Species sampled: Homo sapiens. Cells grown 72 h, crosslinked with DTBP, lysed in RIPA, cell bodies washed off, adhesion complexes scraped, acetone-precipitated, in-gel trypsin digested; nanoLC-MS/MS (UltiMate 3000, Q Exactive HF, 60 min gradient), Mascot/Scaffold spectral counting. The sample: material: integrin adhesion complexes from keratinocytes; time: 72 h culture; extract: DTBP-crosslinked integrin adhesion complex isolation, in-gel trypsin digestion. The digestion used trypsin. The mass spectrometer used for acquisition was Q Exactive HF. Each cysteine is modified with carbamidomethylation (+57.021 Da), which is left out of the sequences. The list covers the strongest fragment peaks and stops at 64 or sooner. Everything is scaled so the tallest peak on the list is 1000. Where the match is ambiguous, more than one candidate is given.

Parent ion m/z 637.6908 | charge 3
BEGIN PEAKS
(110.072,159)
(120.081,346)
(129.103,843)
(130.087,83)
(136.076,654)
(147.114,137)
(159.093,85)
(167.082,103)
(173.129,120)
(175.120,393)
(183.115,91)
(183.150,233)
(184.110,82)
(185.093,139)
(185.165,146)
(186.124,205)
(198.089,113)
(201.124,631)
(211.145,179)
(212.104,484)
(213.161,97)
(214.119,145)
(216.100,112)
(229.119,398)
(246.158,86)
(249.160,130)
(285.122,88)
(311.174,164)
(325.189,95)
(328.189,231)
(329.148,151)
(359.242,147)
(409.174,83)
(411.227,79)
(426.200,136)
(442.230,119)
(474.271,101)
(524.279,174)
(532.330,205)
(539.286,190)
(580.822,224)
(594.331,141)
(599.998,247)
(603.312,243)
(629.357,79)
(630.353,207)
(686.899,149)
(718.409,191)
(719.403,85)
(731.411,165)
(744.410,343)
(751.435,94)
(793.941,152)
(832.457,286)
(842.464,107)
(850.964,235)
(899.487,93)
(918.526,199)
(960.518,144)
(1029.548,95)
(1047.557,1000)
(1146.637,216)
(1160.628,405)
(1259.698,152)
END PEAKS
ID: LPNVDLVLSQTKQ[Deamidated]DIAR
Est. probability: 0.99
Other possibilities: none found
Mods: deamidation on Q13 | Calculated monoisotopic mass: 1910.0473 Da | Mass error: +1.7 ppm | Bonds covered: 16 of 16 | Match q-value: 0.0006 | Protein: Laminin subunit beta-3 (LAMB3, Q13751) | Residues: 942-958 | Organism: Homo sapiens | Measured neutral mass: 1910.051 Da
Annotated peaks:
| m/z | ion |
|---|---|
| 175.12 | y1+ |
| 246.16 | y2+ |
| 359.24 | y3+ |
| 474.27 | y4+ |
| 603.31 | y5+ |
| 731.41 | y6+ |
| 832.46 | y7+ |
| 960.52 | y8+ |
| 1047.56 | y9+ |
| 524.28 | y9++ |
| 1160.63 | y10+ |
| 580.82 | y10++ |
| 1259.70 | y11+ |
| 630.35 | y11++ |
| 686.90 | y12++ |
| 744.41 | y13++ |
| 793.94 | y14++ |
| 850.96 | y15++ |
| 899.49 | y16++ |
| 600.00 | y16+++ |
| 211.15 | b2+ |
| 325.19 | b3+ |
| 539.29 | b5+ |
| 751.44 | b7+ |
| 719.40 | b13++ |
| 1029.55 | y9-H2O+ |
| 842.46 | y15-NH3++ |
| 183.15 | a2+ |
| 173.13 | internal LS-CO |
| 183.12 | internal LS-H2O |
| 184.11 | internal PN-CO |
| 185.17 | internal LV-CO |
| 186.12 | internal NV-CO |
| 198.09 | internal SQ-H2O |
| 201.12 | internal LS |
| 212.10 | internal PN |
| 213.16 | internal LV |
| 214.12 | internal NV |
| 216.10 | internal SQ |
| 229.12 | internal DL |
| 311.17 | internal PNV |
| 328.19 | internal VDL |
| 329.15 | internal NVD |
| 426.20 | internal PNVD |
| 442.23 | internal NVDL |